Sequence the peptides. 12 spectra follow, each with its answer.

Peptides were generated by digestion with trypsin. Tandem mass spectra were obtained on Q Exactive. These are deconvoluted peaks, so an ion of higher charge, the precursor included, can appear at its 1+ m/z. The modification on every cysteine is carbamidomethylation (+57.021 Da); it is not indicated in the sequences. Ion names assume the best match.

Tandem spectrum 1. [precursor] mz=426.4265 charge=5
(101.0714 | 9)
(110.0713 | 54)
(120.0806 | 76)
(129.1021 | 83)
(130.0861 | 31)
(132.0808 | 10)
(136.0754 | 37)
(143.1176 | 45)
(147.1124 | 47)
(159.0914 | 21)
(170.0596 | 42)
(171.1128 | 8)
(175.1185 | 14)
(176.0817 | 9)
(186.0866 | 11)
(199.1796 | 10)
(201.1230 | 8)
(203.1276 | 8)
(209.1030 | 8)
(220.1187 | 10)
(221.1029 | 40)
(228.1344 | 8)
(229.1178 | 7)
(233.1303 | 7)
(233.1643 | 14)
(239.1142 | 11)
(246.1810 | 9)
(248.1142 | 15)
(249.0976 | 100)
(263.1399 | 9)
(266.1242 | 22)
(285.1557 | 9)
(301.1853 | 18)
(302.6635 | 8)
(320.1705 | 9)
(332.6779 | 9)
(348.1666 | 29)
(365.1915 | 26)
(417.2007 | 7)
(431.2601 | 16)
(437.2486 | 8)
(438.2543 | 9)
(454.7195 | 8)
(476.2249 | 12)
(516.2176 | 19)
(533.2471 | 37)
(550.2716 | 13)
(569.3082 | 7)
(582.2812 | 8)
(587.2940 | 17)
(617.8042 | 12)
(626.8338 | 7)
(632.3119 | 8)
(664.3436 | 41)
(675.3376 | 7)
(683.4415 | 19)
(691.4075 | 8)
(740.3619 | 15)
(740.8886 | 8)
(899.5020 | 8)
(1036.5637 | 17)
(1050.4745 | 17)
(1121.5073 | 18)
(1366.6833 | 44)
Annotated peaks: 147.1124 (y1); 246.1810 (y2); 431.2601 (y4); 691.4075 (y6); 899.5020 (y8); 1036.5637 (y9); 569.3082 (y10(2+)); 1366.6833 (y12); 266.1242 (b2); 365.1915 (b3); 550.2716 (b5); 129.1021 (y1-H2O); 130.0861 (y1-NH3); 675.3376 (y12-NH3(2+)); 248.1142 (b2-H2O); 249.0976 (b2-NH3); 348.1666 (b3-NH3); 476.2249 (b4-NH3); 533.2471 (b5-NH3); 632.3119 (b6-NH3); 101.0714 (a1); 143.1176 (int(AV-CO)); 171.1128 (int(AV)); 186.0866 (int(QG)); 201.1230 (int(LD-CO)); 209.1030 (int(HA)); 221.1029 (int(TH-H2O)); 228.1344 (int(VQ)); 229.1178 (int(LD)); 239.1142 (int(TH)); 285.1557 (int(VQG)); 110.0713 (imm. H); 120.0806 (imm. F)
Sequence: QHVQGVLDNTHAHFINAVK [very high]
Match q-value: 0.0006 | Order not fixed by the main ion series: Q1-H2, Q4-G5, V6-L7, D8-N9, A12-H13, F14-I15, N16-A17

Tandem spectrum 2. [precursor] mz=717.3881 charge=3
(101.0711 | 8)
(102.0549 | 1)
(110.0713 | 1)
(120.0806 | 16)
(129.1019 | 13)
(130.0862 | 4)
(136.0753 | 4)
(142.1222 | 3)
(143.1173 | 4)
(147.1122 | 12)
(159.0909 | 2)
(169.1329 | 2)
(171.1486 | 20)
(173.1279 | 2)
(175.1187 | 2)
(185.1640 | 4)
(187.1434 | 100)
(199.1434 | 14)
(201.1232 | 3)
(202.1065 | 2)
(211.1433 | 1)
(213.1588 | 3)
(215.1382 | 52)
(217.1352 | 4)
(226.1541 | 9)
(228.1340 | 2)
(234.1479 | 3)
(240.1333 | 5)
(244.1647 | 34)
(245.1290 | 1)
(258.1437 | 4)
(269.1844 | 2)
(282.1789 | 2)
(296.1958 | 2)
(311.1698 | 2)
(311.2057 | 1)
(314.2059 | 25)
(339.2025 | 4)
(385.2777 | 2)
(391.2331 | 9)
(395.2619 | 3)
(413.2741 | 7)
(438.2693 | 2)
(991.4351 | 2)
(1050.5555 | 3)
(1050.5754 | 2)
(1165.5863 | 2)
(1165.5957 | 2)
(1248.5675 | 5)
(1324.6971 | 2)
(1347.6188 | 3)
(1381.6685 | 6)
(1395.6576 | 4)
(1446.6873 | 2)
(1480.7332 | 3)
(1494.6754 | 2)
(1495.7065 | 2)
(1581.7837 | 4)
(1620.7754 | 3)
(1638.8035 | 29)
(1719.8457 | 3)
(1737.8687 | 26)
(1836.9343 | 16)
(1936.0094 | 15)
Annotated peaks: 147.1122 (y1); 244.1647 (y2); 391.2331 (y3); 1737.8687 (y15); 1836.9343 (y16); 1936.0094 (y17); 215.1382 (b2); 314.2059 (b3); 413.2741 (b4); 129.1019 (y1-H2O); 130.0862 (y1-NH3); 226.1541 (y2-H2O); 296.1958 (b3-H2O); 395.2619 (b4-H2O); 187.1434 (a2); 385.2777 (a4); 171.1486 (int(VV-CO)); 173.1279 (int(TV-CO)); 185.1640 (int(IV-CO)); 199.1434 (int(VV)); 201.1232 (int(TV)); 213.1588 (int(IV)); 240.1333 (int(GTV-H2O)); 245.1290 (int(FP)); 258.1437 (int(GTV)); 120.0806 (imm. F)
Sequence: TIVVIGTVTDDNRIFDFPK [high]
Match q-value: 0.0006 | Protein: RP28 (DASC09_057160, A0AAV5QVC6) | Order not fixed by the main ion series: T1-I2, I5-D16

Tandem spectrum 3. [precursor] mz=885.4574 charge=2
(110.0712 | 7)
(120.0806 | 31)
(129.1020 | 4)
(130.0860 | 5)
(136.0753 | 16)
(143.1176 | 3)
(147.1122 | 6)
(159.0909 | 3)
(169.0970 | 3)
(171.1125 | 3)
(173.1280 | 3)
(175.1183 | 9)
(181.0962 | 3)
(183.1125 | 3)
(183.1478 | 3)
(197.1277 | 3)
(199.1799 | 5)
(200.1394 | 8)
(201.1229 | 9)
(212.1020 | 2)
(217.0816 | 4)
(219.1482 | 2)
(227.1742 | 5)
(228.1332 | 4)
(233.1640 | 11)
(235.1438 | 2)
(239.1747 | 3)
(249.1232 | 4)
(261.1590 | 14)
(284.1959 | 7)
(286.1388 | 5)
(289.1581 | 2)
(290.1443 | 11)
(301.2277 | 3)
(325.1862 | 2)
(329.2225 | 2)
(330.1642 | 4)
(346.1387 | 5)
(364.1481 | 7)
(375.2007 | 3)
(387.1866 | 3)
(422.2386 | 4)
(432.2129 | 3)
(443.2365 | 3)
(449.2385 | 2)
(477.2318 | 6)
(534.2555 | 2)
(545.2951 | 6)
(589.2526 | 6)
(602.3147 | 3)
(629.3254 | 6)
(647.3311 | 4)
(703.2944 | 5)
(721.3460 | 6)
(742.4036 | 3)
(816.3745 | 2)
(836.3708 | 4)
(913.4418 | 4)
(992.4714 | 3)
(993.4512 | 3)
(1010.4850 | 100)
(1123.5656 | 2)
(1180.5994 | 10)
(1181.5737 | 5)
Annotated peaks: 175.1183 (y1); 290.1443 (y2); 589.2526 (y5); 703.2944 (y6); 816.3745 (y7); 913.4418 (y8); 1010.4850 (y9); 1123.5656 (y10); 1180.5994 (y11); 261.1590 (b2); 477.2318 (b4); 647.3311 (b6); 992.4714 (y9-H2O); 993.4512 (y9-NH3); 629.3254 (b6-H2O); 742.4036 (b7-H2O); 233.1640 (a2); 449.2385 (a4); 143.1176 (int(IG-CO)); 171.1125 (int(IG)); 200.1394 (int(IN-CO)); 212.1020 (int(NP)); 217.0816 (int(TD)); 228.1332 (int(IN)); 249.1232 (int(FT)); 284.1959 (int(IGL)); 286.1388 (int(DIG)); 325.1862 (int(PIN)); 330.1642 (int(TDI)); 346.1387 (int(FTD-H2O)); 364.1481 (int(FTD)); 387.1866 (int(TDIG)); 422.2386 (int(PPIN)); 120.0806 (imm. F)
Sequence: LFTDIGLPPINPSDDR [very high]
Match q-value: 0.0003 | Order not fixed by the main ion series: L1-F2, T3-D4, P12-D14

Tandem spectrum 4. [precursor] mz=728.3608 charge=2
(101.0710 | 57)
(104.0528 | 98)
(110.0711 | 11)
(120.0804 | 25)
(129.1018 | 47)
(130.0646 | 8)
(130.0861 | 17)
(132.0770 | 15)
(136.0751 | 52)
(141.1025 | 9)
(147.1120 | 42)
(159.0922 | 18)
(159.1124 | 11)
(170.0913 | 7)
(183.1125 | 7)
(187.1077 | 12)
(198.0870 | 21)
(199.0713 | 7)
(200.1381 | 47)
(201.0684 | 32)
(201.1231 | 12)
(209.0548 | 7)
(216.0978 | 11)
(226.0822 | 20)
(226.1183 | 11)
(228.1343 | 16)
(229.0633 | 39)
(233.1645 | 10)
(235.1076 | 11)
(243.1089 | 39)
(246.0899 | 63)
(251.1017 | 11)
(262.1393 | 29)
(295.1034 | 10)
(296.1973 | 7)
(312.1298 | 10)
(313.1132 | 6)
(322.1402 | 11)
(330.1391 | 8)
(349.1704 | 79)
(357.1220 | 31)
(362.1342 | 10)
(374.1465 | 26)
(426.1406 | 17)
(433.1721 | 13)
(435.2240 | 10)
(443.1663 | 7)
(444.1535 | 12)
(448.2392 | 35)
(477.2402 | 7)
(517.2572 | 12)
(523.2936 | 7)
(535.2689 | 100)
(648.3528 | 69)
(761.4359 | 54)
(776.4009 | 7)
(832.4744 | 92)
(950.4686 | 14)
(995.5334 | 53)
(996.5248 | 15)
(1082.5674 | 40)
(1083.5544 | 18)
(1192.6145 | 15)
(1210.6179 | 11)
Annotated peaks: 147.1120 (y1); 262.1393 (y2); 349.1704 (y3); 448.2392 (y4); 535.2689 (y5); 648.3528 (y6); 761.4359 (y7); 832.4744 (y8); 995.5334 (y9); 129.1018 (y1-H2O); 130.0861 (y1-NH3); 517.2572 (y5-H2O); 198.0870 (b2-CH4SO); 443.1663 (b4-H2O); 444.1535 (b4-NH3); 159.1124 (int(SV-CO)); 183.1125 (int(LS-H2O)); 187.1077 (int(SV)); 201.1231 (int(LS)); 235.1076 (int(AY)); 243.1089 (int(NQ)); 101.0710 (imm. Q); 104.0528 (imm. M); 136.0751 (imm. Y)
Sequence: M[+15.9949]NQAYALLSVSDK [very high]
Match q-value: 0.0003 | Order not fixed by the main ion series: M1-A4

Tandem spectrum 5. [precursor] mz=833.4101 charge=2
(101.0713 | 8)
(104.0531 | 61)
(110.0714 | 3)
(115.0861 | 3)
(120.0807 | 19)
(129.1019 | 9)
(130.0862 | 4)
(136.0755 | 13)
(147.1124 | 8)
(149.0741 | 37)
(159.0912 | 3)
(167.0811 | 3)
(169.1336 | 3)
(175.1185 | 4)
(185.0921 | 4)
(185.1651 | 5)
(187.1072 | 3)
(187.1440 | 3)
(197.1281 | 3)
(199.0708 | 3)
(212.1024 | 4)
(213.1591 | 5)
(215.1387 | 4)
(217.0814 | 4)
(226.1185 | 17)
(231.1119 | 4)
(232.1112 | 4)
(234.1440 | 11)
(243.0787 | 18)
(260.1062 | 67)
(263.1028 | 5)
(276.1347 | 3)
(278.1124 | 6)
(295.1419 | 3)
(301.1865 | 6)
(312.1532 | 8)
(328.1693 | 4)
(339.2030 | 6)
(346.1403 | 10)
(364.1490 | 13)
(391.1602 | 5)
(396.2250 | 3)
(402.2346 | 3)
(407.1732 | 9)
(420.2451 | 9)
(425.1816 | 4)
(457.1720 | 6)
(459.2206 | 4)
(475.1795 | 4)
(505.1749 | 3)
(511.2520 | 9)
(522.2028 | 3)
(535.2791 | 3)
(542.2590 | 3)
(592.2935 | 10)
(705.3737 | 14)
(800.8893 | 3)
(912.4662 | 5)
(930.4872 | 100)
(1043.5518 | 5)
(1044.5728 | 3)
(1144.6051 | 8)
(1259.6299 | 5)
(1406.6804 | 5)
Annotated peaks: 147.1124 (y1); 234.1440 (y2); 420.2451 (y4); 535.2791 (y5); 592.2935 (y6); 705.3737 (y7); 930.4872 (y9); 1144.6051 (y11); 1259.6299 (y12); 260.1062 (b2); 407.1732 (b3); 522.2028 (b4); 129.1019 (y1-H2O); 130.0862 (y1-NH3); 402.2346 (y4-H2O); 912.4662 (y9-H2O); 243.0787 (b2-NH3); 505.1749 (b4-NH3); 232.1112 (a2); 187.1072 (int(SV)); 187.1440 (int(TL-CO)); 197.1281 (int(TL-H2O)); 199.0708 (int(DT-H2O)); 215.1387 (int(TL)); 217.0814 (int(DT)); 226.1185 (int(PQ)); 263.1028 (int(FD)); 276.1347 (int(QF)); 339.2030 (int(LPQ)); 346.1403 (int(FDT-H2O)); 364.1490 (int(FDT)); 391.1602 (int(QFD)); 396.2250 (int(PQLG)); 511.2520 (int(PQLGD)); 101.0713 (imm. Q); 104.0531 (imm. M); 120.0807 (imm. F)
Sequence: MQFDTLPQLGDSVSK [very high]
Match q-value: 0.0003 | Order not fixed by the main ion series: M1-Q2, T5-L6, P7-Q8, S12-V13

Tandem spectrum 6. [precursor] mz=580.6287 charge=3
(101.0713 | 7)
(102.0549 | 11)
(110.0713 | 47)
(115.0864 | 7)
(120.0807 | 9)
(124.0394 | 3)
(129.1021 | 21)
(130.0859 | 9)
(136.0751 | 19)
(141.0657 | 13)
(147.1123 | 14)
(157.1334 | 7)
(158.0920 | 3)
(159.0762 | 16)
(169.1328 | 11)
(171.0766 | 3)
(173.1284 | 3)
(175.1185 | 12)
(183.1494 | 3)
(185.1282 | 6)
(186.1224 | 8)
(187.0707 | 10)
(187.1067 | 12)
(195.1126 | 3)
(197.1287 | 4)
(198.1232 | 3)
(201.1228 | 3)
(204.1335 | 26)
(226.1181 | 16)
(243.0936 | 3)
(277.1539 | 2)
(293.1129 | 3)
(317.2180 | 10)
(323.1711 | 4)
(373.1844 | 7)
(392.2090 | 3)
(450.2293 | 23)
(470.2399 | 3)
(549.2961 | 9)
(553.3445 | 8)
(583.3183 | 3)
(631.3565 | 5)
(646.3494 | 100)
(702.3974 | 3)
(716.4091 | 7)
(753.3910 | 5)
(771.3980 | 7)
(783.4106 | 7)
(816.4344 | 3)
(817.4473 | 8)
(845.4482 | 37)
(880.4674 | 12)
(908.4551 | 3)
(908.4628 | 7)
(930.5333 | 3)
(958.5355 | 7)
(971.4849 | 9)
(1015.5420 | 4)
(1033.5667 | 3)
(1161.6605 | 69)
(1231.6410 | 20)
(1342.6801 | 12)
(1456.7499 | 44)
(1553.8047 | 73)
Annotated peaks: 175.1185 (y1); 450.2293 (y4); 549.2961 (y5); 646.3494 (y6); 783.4106 (y7); 392.2090 (y7(2+)); 971.4849 (y9); 1231.6410 (y11); 1456.7499 (y13); 1553.8047 (y14); 187.0707 (b2); 158.0920 (y1-NH3); 1342.6801 (y12-NH3); 159.0762 (a2); 169.1328 (int(PV-CO)); 173.1284 (int(LS-CO)); 187.1067 (int(VS)); 195.1126 (int(PP)); 197.1287 (int(PV)); 198.1232 (int(PQ-CO)); 201.1228 (int(LS)); 226.1181 (int(PQ)); 323.1711 (int(PPQ)); 373.1844 (int(PQF)); 470.2399 (int(PPQF)); 583.3183 (int(PPQFL)); 101.0713 (imm. Q); 102.0549 (imm. E); 110.0713 (imm. H); 120.0807 (imm. F)
Sequence: GEPPQFLSTHPVSSTR [very high]
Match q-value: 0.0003 | Order not fixed by the main ion series: G1-E2, P4-Q5, F6-L7, S8-T9, S13-T15

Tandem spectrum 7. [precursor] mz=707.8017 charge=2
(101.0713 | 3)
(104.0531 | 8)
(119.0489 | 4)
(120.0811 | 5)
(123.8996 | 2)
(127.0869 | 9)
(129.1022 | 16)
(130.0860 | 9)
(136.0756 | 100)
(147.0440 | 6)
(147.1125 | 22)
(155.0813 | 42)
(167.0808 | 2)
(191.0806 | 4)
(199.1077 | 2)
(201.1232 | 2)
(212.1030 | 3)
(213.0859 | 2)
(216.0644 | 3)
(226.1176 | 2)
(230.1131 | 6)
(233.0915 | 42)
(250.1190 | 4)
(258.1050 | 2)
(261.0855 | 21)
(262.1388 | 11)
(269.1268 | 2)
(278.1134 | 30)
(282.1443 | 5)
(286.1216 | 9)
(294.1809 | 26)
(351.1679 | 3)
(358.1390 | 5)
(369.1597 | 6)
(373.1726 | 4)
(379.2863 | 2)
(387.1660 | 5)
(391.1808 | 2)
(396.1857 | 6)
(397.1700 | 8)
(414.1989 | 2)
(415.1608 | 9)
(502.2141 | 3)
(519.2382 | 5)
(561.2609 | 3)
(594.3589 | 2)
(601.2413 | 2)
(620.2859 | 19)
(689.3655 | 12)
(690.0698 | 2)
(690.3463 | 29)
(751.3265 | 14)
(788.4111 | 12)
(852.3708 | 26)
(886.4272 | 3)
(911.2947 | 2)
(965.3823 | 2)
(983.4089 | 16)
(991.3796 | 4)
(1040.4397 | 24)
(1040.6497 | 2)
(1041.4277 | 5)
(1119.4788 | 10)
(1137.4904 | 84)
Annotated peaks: 147.1125 (y1); 620.2859 (y5); 751.3265 (y6); 852.3708 (y7); 983.4089 (y8); 1040.4397 (y9); 1137.4904 (y10); 278.1134 (b2); 129.1022 (y1-H2O); 130.0860 (y1-NH3); 1119.4788 (y10-H2O); 261.0855 (b2-NH3); 358.1390 (b3-NH3); 415.1608 (b4-NH3); 250.1190 (a2); 127.0869 (int(PG-CO)); 155.0813 (int(PG)); 212.1030 (int(NP)); 286.1216 (int(PGM)); 387.1660 (int(PGMT)); 101.0713 (imm. Q); 104.0531 (imm. M); 136.0756 (imm. Y)
Sequence: YNPGMTMSQEEK [very high]
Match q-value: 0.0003 | Protein: Fmc1 protein (DASC09_019820, A0AAV5QJA5) | Order not fixed by the main ion series: Y1-N2, S8-E11

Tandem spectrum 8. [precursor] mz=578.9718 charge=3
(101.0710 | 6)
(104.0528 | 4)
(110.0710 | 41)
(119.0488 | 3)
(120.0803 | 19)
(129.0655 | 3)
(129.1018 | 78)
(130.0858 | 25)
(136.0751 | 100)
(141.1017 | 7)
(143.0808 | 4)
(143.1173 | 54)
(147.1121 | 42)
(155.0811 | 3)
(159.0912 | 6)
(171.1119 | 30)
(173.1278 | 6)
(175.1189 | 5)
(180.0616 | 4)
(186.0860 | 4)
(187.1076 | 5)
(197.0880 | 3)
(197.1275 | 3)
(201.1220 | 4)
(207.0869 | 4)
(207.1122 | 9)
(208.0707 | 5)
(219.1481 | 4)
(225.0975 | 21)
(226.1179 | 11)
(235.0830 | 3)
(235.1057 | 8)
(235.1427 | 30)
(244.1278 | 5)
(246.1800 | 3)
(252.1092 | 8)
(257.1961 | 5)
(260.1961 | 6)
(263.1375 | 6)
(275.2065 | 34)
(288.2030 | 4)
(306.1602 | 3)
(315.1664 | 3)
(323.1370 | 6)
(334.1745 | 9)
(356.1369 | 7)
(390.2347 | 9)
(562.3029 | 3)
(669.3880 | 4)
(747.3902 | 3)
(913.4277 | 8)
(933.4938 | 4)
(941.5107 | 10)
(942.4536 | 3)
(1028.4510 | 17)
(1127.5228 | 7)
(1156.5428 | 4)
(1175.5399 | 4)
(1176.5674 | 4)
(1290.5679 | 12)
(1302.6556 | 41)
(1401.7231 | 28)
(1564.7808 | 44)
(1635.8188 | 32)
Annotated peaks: 147.1121 (y1); 275.2065 (y2); 390.2347 (y3); 747.3902 (y6); 1302.6556 (y11); 1401.7231 (y12); 1564.7808 (y13); 1635.8188 (y14); 171.1119 (b2); 334.1745 (b3); 129.1018 (y1-H2O); 130.0858 (y1-NH3); 257.1961 (y2-H2O); 187.1076 (y3-NH3(2+)); 244.1278 (y4-H2O(2+)); 143.1173 (a2); 186.0860 (int(GQ)); 207.1122 (int(AY-CO)); 235.1057 (int(AY)); 235.1427 (int(YV-CO)); 263.1375 (int(YV)); 101.0710 (imm. Q); 136.0751 (imm. Y)
Sequence: VAYVGQVRDELDDKK [very high]
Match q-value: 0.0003 | Order not fixed by the main ion series: G5-D9, E10-D12

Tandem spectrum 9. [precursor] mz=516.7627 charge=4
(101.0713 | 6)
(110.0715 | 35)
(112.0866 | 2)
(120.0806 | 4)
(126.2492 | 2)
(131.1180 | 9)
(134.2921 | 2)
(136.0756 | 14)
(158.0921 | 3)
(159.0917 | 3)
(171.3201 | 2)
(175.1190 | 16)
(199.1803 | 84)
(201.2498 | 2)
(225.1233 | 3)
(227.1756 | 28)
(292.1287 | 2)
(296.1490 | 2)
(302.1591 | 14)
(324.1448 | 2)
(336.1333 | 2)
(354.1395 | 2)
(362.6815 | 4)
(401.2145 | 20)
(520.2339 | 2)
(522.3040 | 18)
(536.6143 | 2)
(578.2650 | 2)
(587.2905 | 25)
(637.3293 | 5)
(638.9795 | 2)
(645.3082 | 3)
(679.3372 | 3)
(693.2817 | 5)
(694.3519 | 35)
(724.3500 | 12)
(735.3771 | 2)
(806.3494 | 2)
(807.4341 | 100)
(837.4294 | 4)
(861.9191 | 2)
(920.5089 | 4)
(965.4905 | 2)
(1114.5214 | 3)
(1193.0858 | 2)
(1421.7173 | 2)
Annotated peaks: 175.1190 (y1); 401.2145 (y3); 587.2905 (y4); 724.3500 (y5); 362.6815 (y5(2+)); 837.4294 (y6); 965.4905 (y7); 735.3771 (y11(2+)); 158.0921 (y1-NH3); 225.1233 (b2-NH3); 578.2650 (b5-NH3); 354.1395 (int(TDH)); 101.0713 (imm. Q); 110.0715 (imm. H); 112.0866 (imm. R-NH3); 136.0756 (imm. Y); 159.0917 (imm. W)
Sequence: LQTDHIDIYQLHWPER [high]
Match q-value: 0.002 | Order not fixed by the main ion series: L1-H5, I6-Y9, P14-E15

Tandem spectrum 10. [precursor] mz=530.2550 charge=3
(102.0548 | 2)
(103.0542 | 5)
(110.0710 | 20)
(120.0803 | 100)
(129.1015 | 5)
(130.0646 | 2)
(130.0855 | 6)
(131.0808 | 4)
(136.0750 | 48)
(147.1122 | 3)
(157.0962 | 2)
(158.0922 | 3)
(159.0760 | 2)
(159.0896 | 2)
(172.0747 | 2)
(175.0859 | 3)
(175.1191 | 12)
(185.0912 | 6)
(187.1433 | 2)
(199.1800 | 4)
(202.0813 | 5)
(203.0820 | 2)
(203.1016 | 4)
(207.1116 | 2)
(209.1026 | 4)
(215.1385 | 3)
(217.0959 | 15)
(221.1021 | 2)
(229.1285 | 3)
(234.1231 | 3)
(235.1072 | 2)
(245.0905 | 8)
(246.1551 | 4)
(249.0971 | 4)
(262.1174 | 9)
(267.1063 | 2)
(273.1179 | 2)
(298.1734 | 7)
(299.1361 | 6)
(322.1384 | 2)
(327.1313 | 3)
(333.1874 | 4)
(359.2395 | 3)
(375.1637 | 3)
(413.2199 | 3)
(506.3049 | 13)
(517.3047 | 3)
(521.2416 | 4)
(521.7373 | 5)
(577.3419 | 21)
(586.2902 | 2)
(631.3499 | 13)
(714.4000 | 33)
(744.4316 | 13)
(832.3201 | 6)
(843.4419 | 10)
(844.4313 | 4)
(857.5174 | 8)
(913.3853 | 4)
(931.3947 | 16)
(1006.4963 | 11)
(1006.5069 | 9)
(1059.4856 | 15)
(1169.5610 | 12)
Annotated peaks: 175.1191 (y1); 246.1551 (y2); 359.2395 (y3); 506.3049 (y4); 577.3419 (y5); 714.4000 (y6); 843.4419 (y7); 1006.5069 (y8); 1169.5610 (y9); 262.1174 (b2); 158.0922 (y1-NH3); 229.1285 (y2-NH3); 413.2199 (y7-H2O(2+)); 245.0905 (b2-NH3); 234.1231 (a2); 131.0808 (int(SA-CO)); 159.0760 (int(SA)); 202.0813 (int(NS)); 207.1116 (int(AY-CO)); 209.1026 (int(HA)); 235.1072 (int(AY)); 249.0971 (int(EH-H2O)); 267.1063 (int(EH)); 273.1179 (int(NSA)); 299.1361 (int(YY-CO)); 322.1384 (int(SAY)); 327.1313 (int(YY)); 102.0548 (imm. E); 110.0710 (imm. H); 120.0803 (imm. F); 136.0750 (imm. Y)
Sequence: FNSAYYEHAFLAR [very high]
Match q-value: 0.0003 | Order not fixed by the main ion series: F1-N2, S3-A4

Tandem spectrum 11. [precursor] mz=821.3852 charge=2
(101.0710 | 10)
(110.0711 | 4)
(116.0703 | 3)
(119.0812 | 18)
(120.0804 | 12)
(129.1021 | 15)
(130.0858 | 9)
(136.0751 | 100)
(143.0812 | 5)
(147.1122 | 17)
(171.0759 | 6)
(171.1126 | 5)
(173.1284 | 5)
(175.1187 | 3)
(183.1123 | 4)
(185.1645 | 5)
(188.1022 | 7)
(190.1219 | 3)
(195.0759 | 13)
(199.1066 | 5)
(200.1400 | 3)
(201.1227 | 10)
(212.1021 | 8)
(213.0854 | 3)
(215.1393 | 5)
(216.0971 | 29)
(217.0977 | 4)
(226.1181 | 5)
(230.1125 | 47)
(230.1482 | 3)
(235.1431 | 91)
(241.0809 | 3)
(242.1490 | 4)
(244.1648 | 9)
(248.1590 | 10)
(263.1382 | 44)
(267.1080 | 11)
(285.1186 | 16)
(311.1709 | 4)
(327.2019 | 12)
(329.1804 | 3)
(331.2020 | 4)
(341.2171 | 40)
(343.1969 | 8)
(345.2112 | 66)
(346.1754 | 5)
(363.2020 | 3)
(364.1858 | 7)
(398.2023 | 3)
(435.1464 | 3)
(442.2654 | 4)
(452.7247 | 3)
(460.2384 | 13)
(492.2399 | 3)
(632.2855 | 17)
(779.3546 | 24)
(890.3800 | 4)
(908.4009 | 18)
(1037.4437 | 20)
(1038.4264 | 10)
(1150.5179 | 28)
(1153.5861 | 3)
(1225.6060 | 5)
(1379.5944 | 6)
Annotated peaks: 147.1122 (y1); 248.1590 (y2); 345.2112 (y3); 460.2384 (y4); 632.2855 (y6); 779.3546 (y7); 908.4009 (y8); 1037.4437 (y9); 1150.5179 (y10); 263.1382 (b2); 364.1858 (b3); 492.2399 (b4); 129.1021 (y1-H2O); 130.0858 (y1-NH3); 230.1482 (y2-H2O); 327.2019 (y3-H2O); 890.3800 (y8-H2O); 346.1754 (b3-H2O); 235.1431 (a2); 171.1126 (int(PT-CO)); 173.1284 (int(VT-CO)); 183.1123 (int(VT-H2O)); 199.1066 (int(PT)); 201.1227 (int(VT)); 212.1021 (int(TQ-H2O)); 213.0854 (int(DP)); 230.1125 (int(TQ)); 242.1490 (int(QL)); 311.1709 (int(VTQ-H2O)); 329.1804 (int(VTQ)); 343.1969 (int(TQL)); 435.1464 (int(FGDD)); 442.2654 (int(VTQL)); 101.0710 (imm. Q); 120.0804 (imm. F); 136.0751 (imm. Y)
Sequence: YVTQLEEFGDDPTK [very high]
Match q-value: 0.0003 | Order not fixed by the main ion series: Y1-V2, G9-D10

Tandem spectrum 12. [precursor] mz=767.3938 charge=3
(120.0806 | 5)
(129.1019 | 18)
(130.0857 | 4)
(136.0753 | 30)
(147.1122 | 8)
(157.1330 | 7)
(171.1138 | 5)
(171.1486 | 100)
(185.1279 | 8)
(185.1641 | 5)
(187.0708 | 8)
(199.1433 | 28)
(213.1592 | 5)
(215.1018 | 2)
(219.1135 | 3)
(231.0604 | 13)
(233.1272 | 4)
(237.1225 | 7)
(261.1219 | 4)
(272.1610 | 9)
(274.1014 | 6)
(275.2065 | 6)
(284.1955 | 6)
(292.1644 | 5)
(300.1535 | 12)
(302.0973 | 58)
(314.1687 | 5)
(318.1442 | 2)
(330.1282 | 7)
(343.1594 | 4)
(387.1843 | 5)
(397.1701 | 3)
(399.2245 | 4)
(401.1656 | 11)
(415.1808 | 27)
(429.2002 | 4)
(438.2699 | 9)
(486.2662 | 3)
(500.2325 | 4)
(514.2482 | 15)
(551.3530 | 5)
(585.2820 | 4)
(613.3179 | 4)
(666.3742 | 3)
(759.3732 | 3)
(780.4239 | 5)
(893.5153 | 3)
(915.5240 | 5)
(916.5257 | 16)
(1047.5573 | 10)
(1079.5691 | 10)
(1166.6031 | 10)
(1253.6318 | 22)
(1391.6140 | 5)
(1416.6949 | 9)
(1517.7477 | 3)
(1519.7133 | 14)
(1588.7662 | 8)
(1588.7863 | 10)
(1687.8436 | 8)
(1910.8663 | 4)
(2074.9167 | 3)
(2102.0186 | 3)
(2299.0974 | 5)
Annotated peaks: 147.1122 (y1); 275.2065 (y2); 438.2699 (y3); 551.3530 (y4); 666.3742 (y5); 780.4239 (y6); 893.5153 (y7); 1079.5691 (y9); 1166.6031 (y10); 1253.6318 (y11); 1416.6949 (y12); 1517.7477 (y13); 759.3732 (y13(2+)); 1588.7863 (y14); 1687.8436 (y15); 2102.0186 (y19); 199.1433 (b2); 314.1687 (b3); 429.2002 (b4); 500.2325 (b5); 613.3179 (b6); 129.1019 (y1-H2O); 130.0857 (y1-NH3); 171.1486 (a2); 157.1330 (int(AL-CO)); 171.1138 (int(VA)); 185.1279 (int(AL)); 185.1641 (int(LV-CO)); 187.0708 (int(DA)); 213.1592 (int(LV)); 215.1018 (int(VD)); 231.0604 (int(DD)); 272.1610 (int(VAT)); 274.1014 (int(SGE)); 284.1955 (int(ALV)); 292.1644 (int(YK)); 300.1535 (int(DAL)); 302.0973 (int(DDA)); 330.1282 (int(VDD)); 343.1594 (int(IND)); 387.1843 (int(SGEI)); 399.2245 (int(DALV)); 401.1656 (int(VDDA)); 415.1808 (int(DDAL)); 136.0753 (imm. Y)
Sequence: VVDDALVATYSSGEINDIYKK [very high]
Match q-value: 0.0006 | Order not fixed by the main ion series: G13-E14